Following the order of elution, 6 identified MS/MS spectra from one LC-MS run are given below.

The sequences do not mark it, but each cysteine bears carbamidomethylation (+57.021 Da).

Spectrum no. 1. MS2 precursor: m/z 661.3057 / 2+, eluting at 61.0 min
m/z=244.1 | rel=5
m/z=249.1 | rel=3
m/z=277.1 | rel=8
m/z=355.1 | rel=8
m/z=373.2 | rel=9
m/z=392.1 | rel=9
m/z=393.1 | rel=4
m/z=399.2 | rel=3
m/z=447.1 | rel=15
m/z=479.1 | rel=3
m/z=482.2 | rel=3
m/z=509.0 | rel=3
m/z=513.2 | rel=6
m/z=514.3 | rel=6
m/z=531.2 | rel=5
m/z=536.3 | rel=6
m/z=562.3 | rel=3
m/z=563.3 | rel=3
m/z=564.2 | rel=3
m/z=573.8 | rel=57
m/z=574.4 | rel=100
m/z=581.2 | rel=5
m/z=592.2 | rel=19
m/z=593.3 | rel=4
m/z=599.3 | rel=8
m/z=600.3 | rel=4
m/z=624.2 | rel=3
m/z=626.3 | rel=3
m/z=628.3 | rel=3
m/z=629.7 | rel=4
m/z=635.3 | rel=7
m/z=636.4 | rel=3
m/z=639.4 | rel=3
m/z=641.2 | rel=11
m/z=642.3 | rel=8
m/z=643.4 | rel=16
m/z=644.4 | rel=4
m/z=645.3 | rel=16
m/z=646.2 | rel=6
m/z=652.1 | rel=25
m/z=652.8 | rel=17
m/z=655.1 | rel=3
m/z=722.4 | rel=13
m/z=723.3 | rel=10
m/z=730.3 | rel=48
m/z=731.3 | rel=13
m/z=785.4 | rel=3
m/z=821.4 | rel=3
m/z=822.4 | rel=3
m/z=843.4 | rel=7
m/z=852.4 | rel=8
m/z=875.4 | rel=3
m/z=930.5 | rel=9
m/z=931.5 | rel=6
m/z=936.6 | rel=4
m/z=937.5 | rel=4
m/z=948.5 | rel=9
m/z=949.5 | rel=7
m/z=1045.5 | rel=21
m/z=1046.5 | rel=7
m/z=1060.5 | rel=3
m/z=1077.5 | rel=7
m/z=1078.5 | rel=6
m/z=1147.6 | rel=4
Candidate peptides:
* FEDSLAPDWNK	99%
Fragment annotation:
447.1 y3
562.3 y4
730.3 y6
843.4 y7
930.5 y8
1045.5 y9
277.1 b2
392.1 b3
479.1 b4
592.2 b5
875.4 b8
244.1 y2-NH3
641.2 y5-H2O
645.3 b6-H2O
249.1 a2
564.2 a5
652.1 precursor-H2O++
593.3 b5 isotope
646.2 b6-H2O isotope
731.3 y6 isotope
931.5 y8 isotope
1046.5 y9 isotope

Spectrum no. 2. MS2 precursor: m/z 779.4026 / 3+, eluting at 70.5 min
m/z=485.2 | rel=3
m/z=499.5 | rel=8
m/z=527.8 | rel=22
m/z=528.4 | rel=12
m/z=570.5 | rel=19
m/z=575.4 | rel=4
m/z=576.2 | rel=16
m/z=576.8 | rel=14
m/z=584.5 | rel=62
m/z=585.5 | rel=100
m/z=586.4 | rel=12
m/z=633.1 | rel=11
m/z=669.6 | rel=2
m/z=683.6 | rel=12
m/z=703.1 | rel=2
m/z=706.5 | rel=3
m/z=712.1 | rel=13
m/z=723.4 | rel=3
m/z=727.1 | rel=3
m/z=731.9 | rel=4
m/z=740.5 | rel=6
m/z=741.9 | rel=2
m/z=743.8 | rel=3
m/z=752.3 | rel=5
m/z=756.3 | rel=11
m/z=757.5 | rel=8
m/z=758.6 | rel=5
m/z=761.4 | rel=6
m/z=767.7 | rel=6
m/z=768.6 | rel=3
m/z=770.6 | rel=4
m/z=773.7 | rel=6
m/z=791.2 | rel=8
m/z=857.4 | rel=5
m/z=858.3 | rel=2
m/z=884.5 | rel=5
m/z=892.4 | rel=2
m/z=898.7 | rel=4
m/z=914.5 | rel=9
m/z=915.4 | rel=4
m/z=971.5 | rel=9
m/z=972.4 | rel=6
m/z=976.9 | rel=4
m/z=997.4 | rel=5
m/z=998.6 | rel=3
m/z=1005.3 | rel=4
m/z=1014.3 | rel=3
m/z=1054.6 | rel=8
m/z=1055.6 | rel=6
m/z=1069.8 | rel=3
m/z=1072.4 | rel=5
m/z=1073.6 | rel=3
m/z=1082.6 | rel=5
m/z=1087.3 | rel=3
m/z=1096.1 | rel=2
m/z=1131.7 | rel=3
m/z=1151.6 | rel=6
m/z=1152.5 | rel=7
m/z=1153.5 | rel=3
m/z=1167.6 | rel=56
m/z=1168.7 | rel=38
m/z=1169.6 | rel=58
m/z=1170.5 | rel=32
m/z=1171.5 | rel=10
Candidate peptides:
* PTADRPFVLGLPTGGTPM[+15.9949]TTYK	99%
Fragment annotation:
756.3 y6
857.4 y7
914.5 y8
971.5 y9
1072.4 y10
1169.6 y11
585.5 y11++
898.7 y17++
884.5 b8
499.5 b9++
1054.6 b10
527.8 b10++
1167.6 b11
584.5 b11++
633.1 b12++
683.6 b13++
712.1 b14++
740.5 b15++
791.2 b16++
1151.6 y11-H2O
858.3 y7 isotope
915.4 y8 isotope
972.4 y9 isotope
1073.6 y10 isotope
1168.7 b11 isotope
1170.5 y11 isotope

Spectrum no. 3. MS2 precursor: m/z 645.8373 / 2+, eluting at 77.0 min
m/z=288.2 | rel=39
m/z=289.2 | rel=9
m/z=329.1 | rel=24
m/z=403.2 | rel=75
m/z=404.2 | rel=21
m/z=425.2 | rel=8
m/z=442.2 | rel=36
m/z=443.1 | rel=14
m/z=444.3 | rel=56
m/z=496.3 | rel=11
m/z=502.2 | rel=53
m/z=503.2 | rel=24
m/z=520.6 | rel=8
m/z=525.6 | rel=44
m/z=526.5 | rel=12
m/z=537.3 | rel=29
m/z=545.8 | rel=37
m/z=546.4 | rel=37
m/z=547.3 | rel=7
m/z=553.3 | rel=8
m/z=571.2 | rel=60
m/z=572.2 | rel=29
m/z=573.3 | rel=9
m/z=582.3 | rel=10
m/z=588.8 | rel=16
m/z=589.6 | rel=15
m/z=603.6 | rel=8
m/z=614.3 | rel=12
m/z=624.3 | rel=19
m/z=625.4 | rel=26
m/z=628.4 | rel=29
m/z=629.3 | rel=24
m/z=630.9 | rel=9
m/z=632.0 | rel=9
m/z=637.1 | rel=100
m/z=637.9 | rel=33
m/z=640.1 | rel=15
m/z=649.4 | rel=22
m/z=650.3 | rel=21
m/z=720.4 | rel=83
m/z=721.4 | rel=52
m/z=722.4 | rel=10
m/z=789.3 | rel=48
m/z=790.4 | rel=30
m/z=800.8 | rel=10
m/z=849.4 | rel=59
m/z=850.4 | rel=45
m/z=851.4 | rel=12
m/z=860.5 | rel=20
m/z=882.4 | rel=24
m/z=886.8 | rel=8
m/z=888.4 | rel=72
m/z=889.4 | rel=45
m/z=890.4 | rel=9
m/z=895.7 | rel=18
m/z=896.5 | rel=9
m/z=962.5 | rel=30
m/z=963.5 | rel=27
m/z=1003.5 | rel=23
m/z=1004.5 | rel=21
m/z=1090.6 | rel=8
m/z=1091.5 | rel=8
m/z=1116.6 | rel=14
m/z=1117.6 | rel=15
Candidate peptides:
* AEQLEAFVDLR	99%
Fragment annotation:
288.2 y2
403.2 y3
502.2 y4
649.4 y5
720.4 y6
849.4 y7
962.5 y8
1090.6 y9
545.8 y9++
329.1 b3
442.2 b4
571.2 b5
789.3 b7
888.4 b8
1003.5 b9
1116.6 b10
425.2 b4-NH3
553.3 b5-H2O
624.3 b6-H2O
614.3 a6
637.1 precursor-H2O++
404.2 y3 isotope
443.1 b4 isotope
572.2 b5 isotope
790.4 b7 isotope
889.4 b8 isotope

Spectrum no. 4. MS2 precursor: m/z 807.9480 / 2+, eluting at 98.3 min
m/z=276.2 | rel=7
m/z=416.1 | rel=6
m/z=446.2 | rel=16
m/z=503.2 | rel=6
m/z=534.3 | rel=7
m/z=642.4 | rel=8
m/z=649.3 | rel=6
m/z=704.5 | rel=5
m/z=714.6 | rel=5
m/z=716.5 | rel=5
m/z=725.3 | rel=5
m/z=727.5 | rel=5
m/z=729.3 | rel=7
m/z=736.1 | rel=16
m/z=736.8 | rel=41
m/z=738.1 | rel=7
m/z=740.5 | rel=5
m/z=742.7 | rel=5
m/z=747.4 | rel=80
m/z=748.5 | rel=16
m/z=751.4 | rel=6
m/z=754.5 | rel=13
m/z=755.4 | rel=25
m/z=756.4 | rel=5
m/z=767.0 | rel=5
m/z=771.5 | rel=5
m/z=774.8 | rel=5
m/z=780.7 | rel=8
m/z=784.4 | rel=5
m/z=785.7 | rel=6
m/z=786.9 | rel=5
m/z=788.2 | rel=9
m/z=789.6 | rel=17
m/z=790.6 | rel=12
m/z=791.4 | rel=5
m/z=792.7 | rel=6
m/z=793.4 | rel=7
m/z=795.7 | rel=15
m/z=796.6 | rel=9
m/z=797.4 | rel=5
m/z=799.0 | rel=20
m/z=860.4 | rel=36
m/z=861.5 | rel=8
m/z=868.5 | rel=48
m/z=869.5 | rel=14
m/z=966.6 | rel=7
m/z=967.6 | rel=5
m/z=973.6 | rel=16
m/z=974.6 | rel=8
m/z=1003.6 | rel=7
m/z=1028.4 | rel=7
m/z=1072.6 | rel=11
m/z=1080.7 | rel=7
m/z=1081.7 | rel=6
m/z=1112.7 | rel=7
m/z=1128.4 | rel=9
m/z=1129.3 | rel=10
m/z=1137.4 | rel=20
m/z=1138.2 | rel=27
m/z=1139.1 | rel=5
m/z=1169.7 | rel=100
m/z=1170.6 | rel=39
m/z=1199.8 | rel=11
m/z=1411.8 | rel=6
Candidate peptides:
* LGFQPVLLPFSPN[+0.9840]GK	98%
Fragment annotation:
416.1 y4
503.2 y5
747.4 y7
860.4 y8
973.6 y9
1072.6 y10
1169.7 y11
751.4 y14++
446.2 b4
642.4 b6
755.4 b7
868.5 b8
1112.7 b10
1199.8 b11
1411.8 b13
729.3 y7-H2O
727.5 a7
799.0 precursor-H2O++
748.5 y7 isotope
756.4 b7 isotope
861.5 y8 isotope
869.5 b8 isotope
974.6 y9 isotope
1170.6 y11 isotope

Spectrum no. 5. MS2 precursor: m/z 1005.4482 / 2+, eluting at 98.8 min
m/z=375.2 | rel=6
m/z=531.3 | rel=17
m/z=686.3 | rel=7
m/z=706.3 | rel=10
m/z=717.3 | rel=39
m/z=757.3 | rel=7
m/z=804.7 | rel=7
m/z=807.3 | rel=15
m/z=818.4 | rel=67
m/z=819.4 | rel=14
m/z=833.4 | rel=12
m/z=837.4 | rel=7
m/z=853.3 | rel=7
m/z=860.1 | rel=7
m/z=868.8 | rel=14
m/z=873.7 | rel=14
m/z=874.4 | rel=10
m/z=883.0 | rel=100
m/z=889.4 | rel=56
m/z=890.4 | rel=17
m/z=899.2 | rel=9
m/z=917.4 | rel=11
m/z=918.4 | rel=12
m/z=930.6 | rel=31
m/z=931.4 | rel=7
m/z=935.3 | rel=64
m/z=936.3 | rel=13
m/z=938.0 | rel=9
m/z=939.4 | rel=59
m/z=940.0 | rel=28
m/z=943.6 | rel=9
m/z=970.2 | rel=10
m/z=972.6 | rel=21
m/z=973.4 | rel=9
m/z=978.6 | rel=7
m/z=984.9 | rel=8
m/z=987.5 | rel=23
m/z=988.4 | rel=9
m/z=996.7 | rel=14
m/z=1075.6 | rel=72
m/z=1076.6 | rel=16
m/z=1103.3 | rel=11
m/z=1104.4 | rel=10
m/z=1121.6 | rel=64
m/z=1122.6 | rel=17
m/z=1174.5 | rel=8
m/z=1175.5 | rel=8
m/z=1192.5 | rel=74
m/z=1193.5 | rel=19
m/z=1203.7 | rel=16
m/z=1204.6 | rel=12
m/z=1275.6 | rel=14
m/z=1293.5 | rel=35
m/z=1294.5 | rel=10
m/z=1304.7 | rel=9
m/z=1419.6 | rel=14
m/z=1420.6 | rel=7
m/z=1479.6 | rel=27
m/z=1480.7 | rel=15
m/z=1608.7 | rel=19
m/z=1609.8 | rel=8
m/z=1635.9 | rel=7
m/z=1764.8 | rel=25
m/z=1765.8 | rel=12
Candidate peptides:
* M[+15.9949]NIDTDTQWATWEGVLN	99%
Fragment annotation:
531.3 y5
717.3 y6
818.4 y7
889.4 y8
1075.6 y9
1203.7 y10
1304.7 y11
1419.6 y12
1635.9 y14
375.2 b3
706.3 b6
807.3 b7
935.3 b8
1121.6 b9
1192.5 b10
1293.5 b11
1479.6 b12
1608.7 b13
1764.8 b15
917.4 b8-H2O
918.4 b8-NH3
1174.5 b10-H2O
1175.5 b10-NH3
1275.6 b11-H2O
996.7 precursor-H2O++
819.4 y7 isotope
890.4 y8 isotope
936.3 b8 isotope
1076.6 y9 isotope
1122.6 b9 isotope
1193.5 b10 isotope
1204.6 y10 isotope
1294.5 b11 isotope
1420.6 y12 isotope
1480.7 b12 isotope
1609.8 b13 isotope
1765.8 b15 isotope

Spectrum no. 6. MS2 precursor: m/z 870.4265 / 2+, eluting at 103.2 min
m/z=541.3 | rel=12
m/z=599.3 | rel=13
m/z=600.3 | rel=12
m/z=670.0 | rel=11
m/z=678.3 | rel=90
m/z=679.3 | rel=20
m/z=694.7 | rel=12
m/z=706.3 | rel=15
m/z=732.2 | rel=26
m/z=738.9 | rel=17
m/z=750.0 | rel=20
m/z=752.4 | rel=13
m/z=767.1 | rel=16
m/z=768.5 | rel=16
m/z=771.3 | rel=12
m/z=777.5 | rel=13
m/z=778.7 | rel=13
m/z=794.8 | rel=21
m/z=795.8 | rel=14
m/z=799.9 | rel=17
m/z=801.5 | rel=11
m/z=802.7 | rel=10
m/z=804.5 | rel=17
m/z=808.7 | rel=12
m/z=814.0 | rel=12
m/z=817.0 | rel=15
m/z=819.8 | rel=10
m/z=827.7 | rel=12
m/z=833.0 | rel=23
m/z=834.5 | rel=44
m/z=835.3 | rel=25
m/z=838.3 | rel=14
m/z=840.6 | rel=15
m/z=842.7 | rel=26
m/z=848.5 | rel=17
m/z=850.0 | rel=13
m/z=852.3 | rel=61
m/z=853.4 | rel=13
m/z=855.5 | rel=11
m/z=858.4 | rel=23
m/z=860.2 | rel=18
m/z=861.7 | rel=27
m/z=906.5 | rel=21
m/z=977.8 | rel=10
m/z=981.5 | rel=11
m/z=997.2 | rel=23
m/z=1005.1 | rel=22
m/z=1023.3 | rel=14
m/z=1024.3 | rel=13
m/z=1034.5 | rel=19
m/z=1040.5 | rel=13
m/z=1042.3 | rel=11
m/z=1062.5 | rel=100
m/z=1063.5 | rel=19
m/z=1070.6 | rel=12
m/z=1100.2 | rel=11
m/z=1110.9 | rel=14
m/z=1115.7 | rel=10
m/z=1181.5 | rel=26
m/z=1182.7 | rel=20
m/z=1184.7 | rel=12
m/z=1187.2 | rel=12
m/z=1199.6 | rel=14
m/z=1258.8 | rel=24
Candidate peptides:
* APQYVFEAGVPVFGVC	90%
Fragment annotation:
678.3 y6
777.5 y7
834.5 y8
1034.5 y10
1181.5 y11
706.3 b6
835.3 b7
906.5 b8
1062.5 b10
541.3 b5-H2O
679.3 y6 isotope
1063.5 b10 isotope
1182.7 y11 isotope

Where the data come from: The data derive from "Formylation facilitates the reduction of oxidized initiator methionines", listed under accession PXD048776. This sample is of Escherichia coli origin. Conditions of this sample: method: C18 nanoLC, Orbitrap Fusion Lumos, positive mode, DDA CID. Protease: trypsin. How were the ions fragmented? By CID. Low-resolution MS/MS; allow 0.5 m/z on fragment masses.